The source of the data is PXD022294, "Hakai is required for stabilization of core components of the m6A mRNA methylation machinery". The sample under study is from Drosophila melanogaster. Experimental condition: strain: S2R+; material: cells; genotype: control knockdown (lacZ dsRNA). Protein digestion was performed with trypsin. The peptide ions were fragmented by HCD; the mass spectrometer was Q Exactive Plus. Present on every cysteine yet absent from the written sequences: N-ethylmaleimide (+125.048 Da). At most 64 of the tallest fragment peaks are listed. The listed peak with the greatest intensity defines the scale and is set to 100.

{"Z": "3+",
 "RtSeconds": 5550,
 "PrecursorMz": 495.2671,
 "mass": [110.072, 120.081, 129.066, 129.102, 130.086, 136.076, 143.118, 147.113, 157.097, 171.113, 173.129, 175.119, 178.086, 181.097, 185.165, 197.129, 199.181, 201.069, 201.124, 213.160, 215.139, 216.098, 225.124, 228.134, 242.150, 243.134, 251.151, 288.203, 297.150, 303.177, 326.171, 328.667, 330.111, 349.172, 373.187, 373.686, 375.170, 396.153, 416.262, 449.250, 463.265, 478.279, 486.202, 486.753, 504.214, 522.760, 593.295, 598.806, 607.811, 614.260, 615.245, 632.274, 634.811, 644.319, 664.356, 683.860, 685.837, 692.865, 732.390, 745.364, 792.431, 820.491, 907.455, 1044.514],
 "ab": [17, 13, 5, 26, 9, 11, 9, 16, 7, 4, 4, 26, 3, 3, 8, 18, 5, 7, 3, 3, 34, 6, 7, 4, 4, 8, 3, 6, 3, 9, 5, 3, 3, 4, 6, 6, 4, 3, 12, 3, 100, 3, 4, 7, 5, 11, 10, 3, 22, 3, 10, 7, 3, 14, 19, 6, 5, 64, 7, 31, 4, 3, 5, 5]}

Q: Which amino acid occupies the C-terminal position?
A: It is lysine (K).

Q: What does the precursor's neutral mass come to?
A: Subtract 1.00728 from the m/z and multiply the result by 3: 1482.779 Da.

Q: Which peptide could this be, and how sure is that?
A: VGLGLHDKAPFSDK
ID confidence: high

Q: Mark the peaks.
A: y1+ = 147.113, y3+ = 349.172, y5+ = 593.295, y5++ = 297.150, y7+ = 792.431, y8+ = 907.455, y9+ = 1044.514, y9++ = 522.760, y11++ = 607.811, y12++ = 664.356, y13++ = 692.865, b2+ = 157.097, y1-NH3+ = 130.086, y11-H2O++ = 598.806, y13-H2O++ = 683.860, a2+ = 129.102, internal GLG = 228.134, imm(H) = 110.072, imm(F) = 120.081

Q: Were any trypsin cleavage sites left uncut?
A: It contains 1, located after K8.

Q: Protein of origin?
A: Trifunctional purine biosynthetic protein adenosine-3 (Gart, P00967), residues 991 to 1004 (not unique: other genes encoding it, 1).